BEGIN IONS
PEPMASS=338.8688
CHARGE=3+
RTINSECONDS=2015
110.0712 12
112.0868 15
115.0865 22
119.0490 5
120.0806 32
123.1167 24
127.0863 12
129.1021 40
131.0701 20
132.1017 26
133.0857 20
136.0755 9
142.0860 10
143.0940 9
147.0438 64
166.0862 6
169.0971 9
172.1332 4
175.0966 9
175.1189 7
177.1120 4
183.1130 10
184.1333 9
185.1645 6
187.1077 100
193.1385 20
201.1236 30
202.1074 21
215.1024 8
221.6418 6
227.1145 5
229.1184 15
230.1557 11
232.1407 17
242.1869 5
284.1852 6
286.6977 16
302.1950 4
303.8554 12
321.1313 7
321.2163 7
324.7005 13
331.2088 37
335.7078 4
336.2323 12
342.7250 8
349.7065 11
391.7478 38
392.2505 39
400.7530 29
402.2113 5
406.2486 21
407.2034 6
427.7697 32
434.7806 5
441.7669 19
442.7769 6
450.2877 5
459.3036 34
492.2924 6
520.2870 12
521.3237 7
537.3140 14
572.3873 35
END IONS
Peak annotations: imm(R-NH3) 112.0868; y1+ 175.1189; a2+ 187.1077; b2+ 215.1024; y4-NH3++ 221.6418; y4++ 230.1557; y2+ 232.1407; y5++ 286.6977; y3+ 331.2088; y6++ 336.2323; y7-H2O++ 391.7478; y7++ 400.7530; y8++ 450.2877; y4+ 459.3036; y5+ 572.3873
Rank 1: DVEVLKVGR (prob. 99%)
Theoretical neutral mass: 1013.5869 Da | Precursor mass error: -2.3 ppm | Bond coverage: 8 of 8 | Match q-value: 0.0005 | Protein match: Integrator complex subunit 1 (INTS1, Q8N201) | Protein positions: 690-698 | Precursor neutral mass: 1013.585 Da | Order not shown by the fragments: none

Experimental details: Taxon: Homo sapiens. W6/32 immunoprecipitation of MHC class I from CHAPS lysates, TFA elution, split onto C18 Sep-Pak with 5/20/35/50% ACN or sequential elution, C18 desalting; nanoLC (EASY-nLC 1200, C18-AQ, 44 min) on Orbitrap Exploris 480 / Q Exactive, DDA. Sample conditions: strain: LP-1; material: cell line MHC class I immunopeptides; extract: 35% acetonitrile C18 elution. Note that the peptides were measured with no protease digestion. The method of fragmentation was HCD.